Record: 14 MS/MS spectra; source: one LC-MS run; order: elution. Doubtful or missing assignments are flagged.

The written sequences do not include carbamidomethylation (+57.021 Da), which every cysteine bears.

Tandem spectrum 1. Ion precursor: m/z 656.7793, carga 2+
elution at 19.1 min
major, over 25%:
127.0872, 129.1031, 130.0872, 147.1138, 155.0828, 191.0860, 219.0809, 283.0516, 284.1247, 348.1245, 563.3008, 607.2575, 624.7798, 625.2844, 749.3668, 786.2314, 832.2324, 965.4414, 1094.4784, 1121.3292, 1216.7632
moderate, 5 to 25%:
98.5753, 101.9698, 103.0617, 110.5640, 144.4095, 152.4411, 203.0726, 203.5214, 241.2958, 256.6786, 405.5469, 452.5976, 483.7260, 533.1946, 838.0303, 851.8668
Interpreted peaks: 147.1138 [y(1) +K], 563.3008 [y(4) +RME], 749.3668 [y(6) +AD], 965.4414 [y(8) +TD], 1094.4784 [y(9) +E], 219.0809 [b(2) +M[Oxidation]A], 348.1245 [b(3) +E], 129.1031 [y(1)-H2O], 130.0872 [y(1)-NH3], 155.0828 [b(2)-CH4SO], 284.1247 [b(3)-CH4SO], 191.0860 [a(2)], 624.7798 [precursor-CH4SO^2], 625.2844 [precursor-CH4SO^2 isotope]
Sequence: M[Oxidation]AETDADRMEK [very strong]
Elemental formula: C50H85N15O22S2 | Calculated monoisotopic mass: 1311.5435 Da | Matched intensity: 55% | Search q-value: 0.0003 | Residues the ladder does not order: M1-A2, T4-D5, A6-D7, R8-E10

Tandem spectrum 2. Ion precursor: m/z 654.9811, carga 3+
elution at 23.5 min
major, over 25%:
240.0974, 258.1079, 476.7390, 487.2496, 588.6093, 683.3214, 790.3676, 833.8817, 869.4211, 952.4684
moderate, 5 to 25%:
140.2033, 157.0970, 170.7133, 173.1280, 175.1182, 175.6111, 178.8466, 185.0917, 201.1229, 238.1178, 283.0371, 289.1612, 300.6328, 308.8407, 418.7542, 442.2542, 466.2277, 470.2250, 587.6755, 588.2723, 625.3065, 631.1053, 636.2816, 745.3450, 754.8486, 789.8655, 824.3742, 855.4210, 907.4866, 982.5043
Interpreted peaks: 175.1182 [y(1) +R], 289.1612 [y(2) +N], 683.3214 [y(5) +HQE], 869.4211 [y(7) +SV], 982.5043 [y(8) +L], 789.8655 [y(14)^2], 588.2723 [y(16)^3 +PS], 201.1229 [b(2) +LS], 745.3450 [y(13)-H2O^2], 824.3742 [y(15)-H2O^2], 173.1280 [a(2)], 588.6093 [y(16)^3 isotope], 790.3676 [y(14)^2 isotope]
Sequence: LSPSASGDHELSVHQENR [strong]
Elemental formula: C80H127N27O31 | Calculated monoisotopic mass: 1961.9191 Da | Matched intensity: 33% | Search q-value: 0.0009 | Residues the ladder does not order: L1-S2, P3-S4, A5-E10, S12-V13, H14-E16

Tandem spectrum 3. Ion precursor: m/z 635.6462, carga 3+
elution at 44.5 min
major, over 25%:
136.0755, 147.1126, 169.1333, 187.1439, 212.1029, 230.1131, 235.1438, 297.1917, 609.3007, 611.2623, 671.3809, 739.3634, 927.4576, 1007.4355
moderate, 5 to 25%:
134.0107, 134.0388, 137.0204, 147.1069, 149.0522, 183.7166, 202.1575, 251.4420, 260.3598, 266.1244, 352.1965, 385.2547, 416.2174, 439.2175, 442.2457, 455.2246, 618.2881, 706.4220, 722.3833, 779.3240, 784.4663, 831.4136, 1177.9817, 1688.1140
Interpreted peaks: 147.1126 [y(1) +K], 439.2175 [y(3) +YE], 611.2623 [y(5) +GD], 739.3634 [y(6) +K], 352.1965 [b(3) +TLH], 609.3007 [b(5) +QE], 722.3833 [b(6) +I], 187.1439 [a(2)], 136.0755 [immonium Y]
Sequence: TLHQEILDDTKGDYEK [strong]
Elemental formula: C82H129N21O31 | Calculated monoisotopic mass: 1903.9163 Da | Matched intensity: 27% | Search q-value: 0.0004 | Residues the ladder does not order: T1-H3, Q4-E5, L7-T10, G12-D13, Y14-E15

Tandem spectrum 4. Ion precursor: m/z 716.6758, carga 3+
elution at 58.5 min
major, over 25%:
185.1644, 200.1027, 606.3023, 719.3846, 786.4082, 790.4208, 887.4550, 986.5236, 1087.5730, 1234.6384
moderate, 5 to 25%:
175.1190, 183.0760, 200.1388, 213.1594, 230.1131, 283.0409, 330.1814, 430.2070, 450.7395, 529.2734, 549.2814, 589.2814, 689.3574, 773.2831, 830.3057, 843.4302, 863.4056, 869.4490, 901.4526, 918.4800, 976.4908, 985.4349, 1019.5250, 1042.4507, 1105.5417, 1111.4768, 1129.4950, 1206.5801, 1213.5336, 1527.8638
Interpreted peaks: 175.1190 [y(1) +R], 549.2814 [y(4) +TCL], 606.3023 [y(5) +G], 719.3846 [y(6) +L], 790.4208 [y(7) +A], 918.4800 [y(8) +Q], 1019.5250 [y(9) +T], 213.1594 [b(2) +LV], 985.4349 [b(8)], 1042.4507 [b(9) +G], 1129.4950 [b(10) +S], 589.2814 [y(5)-NH3], 901.4526 [y(8)-NH3], 450.7395 [y(8)-H2O^2], 1111.4768 [b(10)-H2O], 185.1644 [a(2)], 200.1027 [internal-QA], 230.1131 [internal-TQ]
Sequence: LVYDHQNDGSTQALGTCLR [very strong]
Elemental formula: C89H142N28O32S | Calculated monoisotopic mass: 2147.0066 Da | Matched intensity: 51% | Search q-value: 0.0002 | Residues the ladder does not order: L1-V2, Y3-D8, T16-L18

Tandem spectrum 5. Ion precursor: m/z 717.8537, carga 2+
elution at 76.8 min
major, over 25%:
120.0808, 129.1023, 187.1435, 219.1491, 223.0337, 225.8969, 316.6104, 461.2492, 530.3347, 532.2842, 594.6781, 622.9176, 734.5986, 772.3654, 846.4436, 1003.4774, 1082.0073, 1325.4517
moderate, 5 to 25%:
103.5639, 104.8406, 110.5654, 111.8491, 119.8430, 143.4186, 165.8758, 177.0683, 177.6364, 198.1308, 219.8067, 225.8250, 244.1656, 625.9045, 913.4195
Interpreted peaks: 461.2492 [y(3) +WQK], 532.2842 [y(4) +A], 1003.4774 [y(8)], 129.1023 [y(1)-H2O], 772.3654 [y(6)-NH3], 219.1491 [a(2)], 120.0808 [immonium F]
Sequence: VFNADVQEAWQK [strong]
Elemental formula: C65H95N17O20 | Calculated monoisotopic mass: 1433.6939 Da | Matched intensity: 34% | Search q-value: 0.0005 | Residues the ladder does not order: V1-A4, D5-E8, W10-K12

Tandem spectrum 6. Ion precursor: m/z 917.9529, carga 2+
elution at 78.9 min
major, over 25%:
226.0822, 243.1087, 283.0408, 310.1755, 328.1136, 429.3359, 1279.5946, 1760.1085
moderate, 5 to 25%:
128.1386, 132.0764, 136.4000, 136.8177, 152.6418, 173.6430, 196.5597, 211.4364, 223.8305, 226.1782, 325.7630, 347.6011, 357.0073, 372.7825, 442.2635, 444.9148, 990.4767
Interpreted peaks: 310.1755 [y(2) +YK], 1279.5946 [y(11)], 243.1087 [b(2) +NQ], 990.4767 [y(8)-H2O], 226.0822 [b(2)-NH3], 442.2635 [internal-QLTV]
Sequence: NQLTVAEAEHFDAVYK [weak]

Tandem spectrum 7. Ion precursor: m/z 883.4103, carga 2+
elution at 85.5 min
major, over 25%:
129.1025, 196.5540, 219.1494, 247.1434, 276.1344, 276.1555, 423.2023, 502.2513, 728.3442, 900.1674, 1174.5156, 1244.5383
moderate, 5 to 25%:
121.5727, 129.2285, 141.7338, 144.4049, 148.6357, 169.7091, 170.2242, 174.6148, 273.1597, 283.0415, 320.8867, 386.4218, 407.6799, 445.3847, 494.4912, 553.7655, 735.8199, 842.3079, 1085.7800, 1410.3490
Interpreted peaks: 276.1555 [y(2) +EK], 502.2513 [y(4) +PE], 728.3442 [y(6) +PE], 1244.5383 [y(11)], 247.1434 [b(2) +VF], 129.1025 [y(1)-H2O], 219.1494 [a(2)], 423.2023 [internal-FFQ]
Sequence: VFFQAACDVPEPEEK [strong]
Elemental formula: C79H116N18O26S | Calculated monoisotopic mass: 1764.8029 Da | Matched intensity: 45% | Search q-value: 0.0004 | Residues the ladder does not order: V1-F2, F3-Q4, A5-V9, P10-E11, P12-E13, E14-K15

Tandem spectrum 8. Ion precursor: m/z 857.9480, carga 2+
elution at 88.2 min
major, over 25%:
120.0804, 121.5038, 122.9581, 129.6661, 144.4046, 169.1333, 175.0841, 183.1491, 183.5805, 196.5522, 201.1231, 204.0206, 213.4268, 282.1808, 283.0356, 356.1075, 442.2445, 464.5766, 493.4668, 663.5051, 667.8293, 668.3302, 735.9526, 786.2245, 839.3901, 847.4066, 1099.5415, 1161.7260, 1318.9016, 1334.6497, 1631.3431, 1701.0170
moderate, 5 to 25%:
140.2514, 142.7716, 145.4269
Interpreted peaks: 847.4066 [y(7)], 1334.6497 [y(11)], 667.8293 [y(11)^2], 282.1808 [b(3) +IAP], 120.0804 [immonium F]
Sequence: IAPVPLYNSFSDVHR [weak]

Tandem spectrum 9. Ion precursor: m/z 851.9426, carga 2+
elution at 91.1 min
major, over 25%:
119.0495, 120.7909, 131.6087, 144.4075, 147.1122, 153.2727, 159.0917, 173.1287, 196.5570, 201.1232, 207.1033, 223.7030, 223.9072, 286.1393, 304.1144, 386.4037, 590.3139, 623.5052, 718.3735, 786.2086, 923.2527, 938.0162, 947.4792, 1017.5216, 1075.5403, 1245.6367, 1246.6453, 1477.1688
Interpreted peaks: 147.1122 [y(1) +K], 590.3139 [y(5)], 718.3735 [y(6) +Q], 947.4792 [y(8) +TQ], 1075.5403 [y(10) +GA], 1245.6367 [y(12) +GL], 201.1232 [b(2) +SL], 173.1287 [a(2)], 159.0917 [immonium W], 1246.6453 [y(12) isotope]
Sequence: SLAWGLGATQQDQLSK [strong]
Elemental formula: C74H119N21O25 | Calculated monoisotopic mass: 1701.8686 Da | Matched intensity: 46% | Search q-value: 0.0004 | Residues the ladder does not order: S1-L2, A3-W4, G5-L6, G7-A8, T9-Q10, D12-S15

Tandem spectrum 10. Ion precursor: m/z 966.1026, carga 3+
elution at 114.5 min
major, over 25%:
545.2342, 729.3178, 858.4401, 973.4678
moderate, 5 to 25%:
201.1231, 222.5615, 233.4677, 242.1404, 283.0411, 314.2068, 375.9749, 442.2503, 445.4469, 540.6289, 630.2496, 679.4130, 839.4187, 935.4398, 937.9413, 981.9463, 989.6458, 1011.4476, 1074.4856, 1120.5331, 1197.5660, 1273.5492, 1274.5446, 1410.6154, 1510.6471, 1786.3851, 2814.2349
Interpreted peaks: 858.4401 [y(8)], 973.4678 [y(9) +D], 1120.5331 [y(10) +F], 1510.6471 [y(13) +TEC], 630.2496 [b(5)], 729.3178 [b(6) +V], 1011.4476 [b(9) +PNA], 1273.5492 [b(11) +FD], 1274.5446 [b(22)-H2O^2], 545.2342 [internal-PNAFD]
Sequence: YEEHAVPNAFDITECFDPNSQTGVR [strong]
Elemental formula: C125H182N34O44S | Calculated monoisotopic mass: 2895.2770 Da | Matched intensity: 55% | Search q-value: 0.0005 | Residues the ladder does not order: Y1-A5, P7-A9, F10-D11, T13-C15, P18-R25

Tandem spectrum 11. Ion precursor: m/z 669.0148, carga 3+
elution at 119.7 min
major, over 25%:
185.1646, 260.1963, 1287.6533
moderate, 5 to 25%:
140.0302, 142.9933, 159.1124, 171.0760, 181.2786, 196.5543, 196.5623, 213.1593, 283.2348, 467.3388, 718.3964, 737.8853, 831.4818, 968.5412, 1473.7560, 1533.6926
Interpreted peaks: 260.1963 [y(2) +LK], 718.3964 [y(6)], 831.4818 [y(7) +L], 968.5412 [y(8) +H], 1473.7560 [y(13)], 213.1593 [b(2) +VL], 185.1646 [a(2)]
Sequence: VLSTMSVGFDHLSLEELK [strong]
Elemental formula: C89H145N21O29S | Calculated monoisotopic mass: 2004.0238 Da | Matched intensity: 57% | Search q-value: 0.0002 | Residues the ladder does not order: V1-L2, S3-M5, S6-D10, S13-E16, L17-K18

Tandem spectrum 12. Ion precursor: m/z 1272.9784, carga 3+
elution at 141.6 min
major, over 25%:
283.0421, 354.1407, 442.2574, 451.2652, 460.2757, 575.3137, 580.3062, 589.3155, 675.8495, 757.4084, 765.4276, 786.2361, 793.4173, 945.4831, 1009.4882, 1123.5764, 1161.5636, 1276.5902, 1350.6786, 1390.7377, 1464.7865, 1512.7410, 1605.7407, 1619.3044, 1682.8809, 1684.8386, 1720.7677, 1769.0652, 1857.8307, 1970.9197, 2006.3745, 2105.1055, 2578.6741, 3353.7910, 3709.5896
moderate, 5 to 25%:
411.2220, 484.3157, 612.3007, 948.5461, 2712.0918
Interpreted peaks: 460.2757 [y(4)], 589.3155 [y(5) +E], 757.4084 [y(7) +PA], 945.4831 [y(9) +TS], 1161.5636 [y(11) +TD], 1276.5902 [y(12) +D], 1605.7407 [y(15) +TVE], 1720.7677 [y(16) +D], 1857.8307 [y(17) +H], 1970.9197 [y(18) +L], 1512.7410 [y(28)^2], 1619.3044 [y(31)^2 +GGV], 451.2652 [b(4)], 580.3062 [b(5) +E], 793.4173 [b(8) +GGV], 1009.4882 [b(10) +TD], 1350.6786 [b(13) +IEV], 675.8495 [b(13)^2], 442.2574 [y(4)-H2O], 765.4276 [a(8)], 354.1407 [internal-SHE], 411.2220 [internal-PAEL]
Sequence: ILSHEGGVTDIEVLQAALLHDTVEDTDTSPAELEAK [strong]
Elemental formula: C164H266N42O62 | Calculated monoisotopic mass: 3815.8953 Da | Matched intensity: 66% | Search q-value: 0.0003 | Residues the ladder does not order: I1-H4, G6-V8, T9-D10, I11-V13, L14-L18, T22-E24, T26-D27, T28-S29, P30-A31, L33-K36

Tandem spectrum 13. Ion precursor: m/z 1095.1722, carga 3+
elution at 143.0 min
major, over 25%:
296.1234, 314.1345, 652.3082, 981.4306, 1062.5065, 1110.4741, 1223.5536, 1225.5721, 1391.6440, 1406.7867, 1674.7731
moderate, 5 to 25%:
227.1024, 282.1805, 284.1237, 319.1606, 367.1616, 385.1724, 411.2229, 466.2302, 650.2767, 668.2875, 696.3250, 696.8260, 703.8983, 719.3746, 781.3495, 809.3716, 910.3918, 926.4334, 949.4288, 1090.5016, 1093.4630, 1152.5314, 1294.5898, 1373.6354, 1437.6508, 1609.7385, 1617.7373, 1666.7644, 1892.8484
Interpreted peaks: 319.1606 [y(3) +DGK], 466.2302 [y(4) +F], 652.3082 [y(5) +W], 781.3495 [y(6) +E], 910.3918 [y(7) +E], 981.4306 [y(8) +A], 1110.4741 [y(9) +E], 1223.5536 [y(10) +L], 1294.5898 [y(11) +A], 1391.6440 [y(12) +P], 696.3250 [y(12)^2], 1617.7373 [y(14) +PE], 809.3716 [y(14)^2], 1674.7731 [y(15) +G], 719.3746 [b(6)], 949.4288 [b(8) +DD], 1062.5065 [b(9) +L], 1225.5721 [b(10) +Y], 1437.6508 [b(12) +PD], 1609.7385 [b(14) +TA], 1666.7644 [b(15) +G], 1892.8484 [b(17) +PE], 1373.6354 [y(12)-H2O], 314.1345 [b(3)-NH3], 227.1024 [internal-PE], 282.1805 [internal-PAL], 284.1237 [internal-GPE], 385.1724 [internal-PDTA], 411.2229 [internal-EPAL], 696.8260 [y(12)^2 isotope]
Sequence: KSDLFQDDLYPDTAGPEPALEAEEWFDGK [very strong]
Elemental formula: C148H211N33O52 | Calculated monoisotopic mass: 3282.4881 Da | Matched intensity: 82% | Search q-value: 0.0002 | Residues the ladder does not order: K1-Q6, P11-D12, T13-A14, P16-E17, D27-K29

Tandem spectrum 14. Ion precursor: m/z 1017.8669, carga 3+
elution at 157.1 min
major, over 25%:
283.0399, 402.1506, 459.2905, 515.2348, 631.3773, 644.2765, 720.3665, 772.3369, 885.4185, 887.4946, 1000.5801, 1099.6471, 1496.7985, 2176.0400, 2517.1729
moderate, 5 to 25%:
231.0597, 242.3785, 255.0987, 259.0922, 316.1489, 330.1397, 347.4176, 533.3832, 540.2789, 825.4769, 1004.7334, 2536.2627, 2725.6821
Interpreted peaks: 459.2905 [y(4)], 631.3773 [y(6) +AT], 887.4946 [y(8) +QQ], 1000.5801 [y(9) +I], 1099.6471 [y(10) +V], 1496.7985 [y(14)], 402.1506 [b(3) +[Acetyl]-TEE], 515.2348 [b(4) +L], 644.2765 [b(5) +E], 772.3369 [b(6) +Q], 885.4185 [b(7) +I], 255.0987 [b(2)-H2O], 259.0922 [internal-EE]
Sequence: [Acetyl]-TEELEQILSQLTQPDNAVIQQATAQLK [strong]
Elemental formula: C131H219N35O48 | Calculated monoisotopic mass: 3050.5772 Da | Matched intensity: 63% | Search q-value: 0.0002 | Residues the ladder does not order: T1-E3, L8-Q13, P14-A17, A22-T23, A24-K27

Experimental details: Organism of origin: Sparus aurata. Experimental condition: material: liver; trial: hypoxia; time: 48 h. Protease used: trypsin. MS instrument: Q Exactive.